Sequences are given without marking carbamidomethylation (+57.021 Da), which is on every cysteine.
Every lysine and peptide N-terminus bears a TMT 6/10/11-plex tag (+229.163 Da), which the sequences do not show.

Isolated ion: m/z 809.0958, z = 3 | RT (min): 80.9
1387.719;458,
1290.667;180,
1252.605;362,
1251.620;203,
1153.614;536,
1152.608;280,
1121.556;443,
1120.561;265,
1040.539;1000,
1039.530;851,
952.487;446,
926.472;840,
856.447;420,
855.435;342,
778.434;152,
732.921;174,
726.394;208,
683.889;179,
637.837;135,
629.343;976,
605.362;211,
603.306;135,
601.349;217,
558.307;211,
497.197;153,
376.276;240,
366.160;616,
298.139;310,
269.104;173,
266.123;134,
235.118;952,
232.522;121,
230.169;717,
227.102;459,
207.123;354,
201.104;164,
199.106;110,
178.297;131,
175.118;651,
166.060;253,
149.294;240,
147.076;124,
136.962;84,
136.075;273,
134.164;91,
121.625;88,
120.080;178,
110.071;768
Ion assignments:
175.118 → y1 +R
952.487 → y8
1039.530 → y9 +S
1152.608 → y10 +L
558.307 → b3 +AEQ
629.343 → b4 +A
726.394 → b5 +P
855.435 → b6 +E
926.472 → b7 +A
601.349 → a4
298.139 → internal APE
110.071 → immonium H
120.080 → immonium F
136.075 → immonium Y
230.169 → cleaved tag
1040.539 → y9 isotope
Top candidate: AEQAPEALPHLSPEALGYFR
Certainty: 90%
Close rivals: none close
Bond coverage: 9 of 19
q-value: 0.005

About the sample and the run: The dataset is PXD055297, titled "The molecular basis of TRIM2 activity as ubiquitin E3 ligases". Organisms in this study: Homo sapiens and Mus musculus. Conditions of this sample: method: TMT isobaric labelling, high pH reversed-phase fractionation, nanoLC-MS/MS DDA; fraction: fraction 11. enzyme=trypsin. Which fragmentation method? HCD.